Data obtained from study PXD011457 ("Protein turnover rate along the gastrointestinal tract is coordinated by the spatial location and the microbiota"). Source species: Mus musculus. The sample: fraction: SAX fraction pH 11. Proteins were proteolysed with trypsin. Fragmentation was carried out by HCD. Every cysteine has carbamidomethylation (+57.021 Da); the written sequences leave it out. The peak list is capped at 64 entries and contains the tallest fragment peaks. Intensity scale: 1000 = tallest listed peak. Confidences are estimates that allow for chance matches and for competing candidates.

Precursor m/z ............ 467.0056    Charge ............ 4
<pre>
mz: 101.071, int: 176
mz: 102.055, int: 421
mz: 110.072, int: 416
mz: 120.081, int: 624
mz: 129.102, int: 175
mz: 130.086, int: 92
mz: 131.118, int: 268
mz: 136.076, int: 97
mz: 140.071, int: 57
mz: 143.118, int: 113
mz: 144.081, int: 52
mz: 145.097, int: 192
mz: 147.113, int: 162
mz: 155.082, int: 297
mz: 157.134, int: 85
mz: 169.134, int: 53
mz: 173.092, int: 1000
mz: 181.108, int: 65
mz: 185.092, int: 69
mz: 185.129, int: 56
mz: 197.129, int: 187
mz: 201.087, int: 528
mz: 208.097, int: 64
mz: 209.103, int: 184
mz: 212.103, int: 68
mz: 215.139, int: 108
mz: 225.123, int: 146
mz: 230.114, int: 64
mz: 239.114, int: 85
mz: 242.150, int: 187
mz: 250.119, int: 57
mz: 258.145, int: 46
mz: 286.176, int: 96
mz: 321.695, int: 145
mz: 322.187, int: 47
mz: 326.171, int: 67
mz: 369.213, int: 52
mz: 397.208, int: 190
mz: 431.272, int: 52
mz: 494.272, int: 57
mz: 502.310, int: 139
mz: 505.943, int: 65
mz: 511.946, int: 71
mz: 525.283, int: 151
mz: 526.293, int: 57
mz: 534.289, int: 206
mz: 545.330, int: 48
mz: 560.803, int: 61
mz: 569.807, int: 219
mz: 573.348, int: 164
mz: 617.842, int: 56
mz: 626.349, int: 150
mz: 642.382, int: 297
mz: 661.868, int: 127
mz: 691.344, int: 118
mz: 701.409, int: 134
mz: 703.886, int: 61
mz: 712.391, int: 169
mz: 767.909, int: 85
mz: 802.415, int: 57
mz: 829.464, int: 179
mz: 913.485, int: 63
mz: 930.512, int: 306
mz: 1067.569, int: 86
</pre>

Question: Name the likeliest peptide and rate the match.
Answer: AELQTALAHTQQAARQK (high, 99%)

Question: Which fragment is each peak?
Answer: 101.071 [imm(Q)] | 102.055 [imm(E)] | 110.072 [imm(H)] | 129.102 [y1-H2O] | 130.086 [y1-NH3] | 147.113 [y1] | 157.134 [internal-AL-CO] | 173.092 [a2] | 181.108 [internal-AH-CO] | 185.129 [internal-AL] | 201.087 [b2] | 209.103 [internal-AH] | 212.103 [internal-QT-H2O] | 230.114 [internal-QT] | 239.114 [internal-HT] | 242.150 [internal-LQ] | 258.145 [y2-NH3] | 286.176 [a3] | 322.187 [internal-LAH] | 431.272 [y3] | 502.310 [y4] | 525.283 [y9-H2O++] | 534.289 [y9++] | 560.803 [y10-H2O++] | 569.807 [y10++] | 573.348 [y5] | 617.842 [y11-NH3++] | 626.349 [y11++] | 661.868 [y12++] | 701.409 [y6] | 712.391 [y13++] | 767.909 [y14-NH3++] | 829.464 [y7] | 913.485 [y8-NH3] | 930.512 [y8] | 1067.569 [y9]

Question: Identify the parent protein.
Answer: Golgin subfamily A member 2 (Golga2, Q921M4), residues 231 to 247.

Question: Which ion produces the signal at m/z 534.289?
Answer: The m/z 534.289 peak is y9++, meaning the last 9 residues (HTQQAARQK), charge 2+.